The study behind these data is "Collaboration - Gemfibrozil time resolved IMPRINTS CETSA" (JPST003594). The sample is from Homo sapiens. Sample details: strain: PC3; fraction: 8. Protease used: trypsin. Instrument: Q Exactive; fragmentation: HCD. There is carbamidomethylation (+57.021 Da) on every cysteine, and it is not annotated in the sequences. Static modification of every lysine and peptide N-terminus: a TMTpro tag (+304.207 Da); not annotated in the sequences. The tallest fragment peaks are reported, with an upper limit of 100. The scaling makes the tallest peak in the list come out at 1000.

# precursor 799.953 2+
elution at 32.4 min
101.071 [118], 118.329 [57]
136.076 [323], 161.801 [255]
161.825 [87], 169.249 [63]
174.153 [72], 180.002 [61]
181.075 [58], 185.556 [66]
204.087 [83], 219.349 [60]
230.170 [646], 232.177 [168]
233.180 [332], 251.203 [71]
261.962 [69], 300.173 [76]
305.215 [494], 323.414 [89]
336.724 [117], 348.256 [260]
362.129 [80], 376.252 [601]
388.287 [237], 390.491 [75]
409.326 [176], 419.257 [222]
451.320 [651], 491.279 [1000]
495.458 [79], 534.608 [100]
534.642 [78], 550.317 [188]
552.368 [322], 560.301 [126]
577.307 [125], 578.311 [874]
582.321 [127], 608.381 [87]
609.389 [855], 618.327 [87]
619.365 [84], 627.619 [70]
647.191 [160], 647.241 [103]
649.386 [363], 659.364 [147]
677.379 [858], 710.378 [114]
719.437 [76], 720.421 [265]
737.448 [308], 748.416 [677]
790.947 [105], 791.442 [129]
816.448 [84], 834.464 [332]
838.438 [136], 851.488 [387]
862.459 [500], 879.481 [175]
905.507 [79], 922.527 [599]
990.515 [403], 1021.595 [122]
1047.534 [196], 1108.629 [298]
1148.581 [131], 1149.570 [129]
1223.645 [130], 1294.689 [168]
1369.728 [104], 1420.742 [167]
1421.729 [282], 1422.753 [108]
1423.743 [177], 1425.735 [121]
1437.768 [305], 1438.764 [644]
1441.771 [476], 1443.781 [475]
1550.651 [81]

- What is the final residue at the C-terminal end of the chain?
  K (lysine).

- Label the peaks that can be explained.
  101.071 [Q immonium] | 305.215 [whole tag] | 348.256 [a1] | 376.252 [b1] | 451.320 [y1] | 491.279 [b2] | 550.317 [a3] | 552.368 [y2] | 560.301 [b3-H2O] | 578.311 [b3] | 609.389 [y3] | 649.386 [a4] | 659.364 [b4-H2O] | 677.379 [b4] | 719.437 [y4-H2O] | 720.421 [y4-NH3] | 737.448 [y4] | 748.416 [b5] | 790.947 [parent-H2O 2+] | 791.442 [parent-NH3 2+] | 834.464 [y5-NH3] | 851.488 [y5] | 862.459 [b6] | 905.507 [y6-NH3] | 922.527 [y6] | 990.515 [b7] | 1021.595 [y7] | 1047.534 [b8] | 1108.629 [y8] | 1148.581 [b9] | 1223.645 [y9]

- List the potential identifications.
  ADSVANQGTK (prob. 0.99)

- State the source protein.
  Ribosome-binding protein 1 (RRBP1, Q9P2E9), residues 550 to 559.

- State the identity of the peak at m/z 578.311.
  m/z 578.311: b3, the first 3 residues (ADS), charge 1+.

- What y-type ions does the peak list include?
  y1, y2, y3, y4, y5, y6, y7, y8 and y9.